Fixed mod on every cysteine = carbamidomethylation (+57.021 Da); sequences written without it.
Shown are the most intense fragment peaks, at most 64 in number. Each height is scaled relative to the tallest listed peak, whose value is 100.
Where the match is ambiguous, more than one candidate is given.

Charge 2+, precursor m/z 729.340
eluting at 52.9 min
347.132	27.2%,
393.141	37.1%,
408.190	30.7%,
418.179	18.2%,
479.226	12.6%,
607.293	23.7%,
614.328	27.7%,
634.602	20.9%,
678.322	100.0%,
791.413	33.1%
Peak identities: 408.190 (b3 +LFM[Oxidation]), 479.226 (b4 +A), 607.293 (b5 +Q), 678.322 (b6 +A), 791.413 (b7 +L), 393.141 (y3-NH3), 614.328 (b6-CH4SO), 347.132 (int. M[Oxidation]AQ)
Peptide call: LFM[Oxidation]AQALQEYNN - probable, 90%
PTMs: oxidation on M3
Elemental formula: C64H96N16O21S
Species: Homo sapiens
Measured neutral mass: 1456.665 Da
Order taken from the database: L1-M3, Q8-N12

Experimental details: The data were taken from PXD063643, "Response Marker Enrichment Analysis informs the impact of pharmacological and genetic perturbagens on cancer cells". The biological material was derived from Homo sapiens. This study builds and validates an enrichment method, Response Marker Enrichment Analysis, for inferring the effects of drugs on cancer cells from proteomics data. In this phosphoproteomics set, three acute myeloid leukaemia cell lines (P31/FUJ, MV4-11, HL-60) were treated with cytarabine for 2, 6 or 24 hours or left as controls, in triplicate, to build compound activity marker signatures. Experimental condition: strain: MV4-11; material: acute myeloid leukaemia cell line cells; health: acute myeloid leukaemia; treatment: cytarabine; dose: 2 µM; time: 24 h; extract: phosphopeptide enrichment (TiO2). enzyme=trypsin. The mass spectrometer used for acquisition was Q Exactive.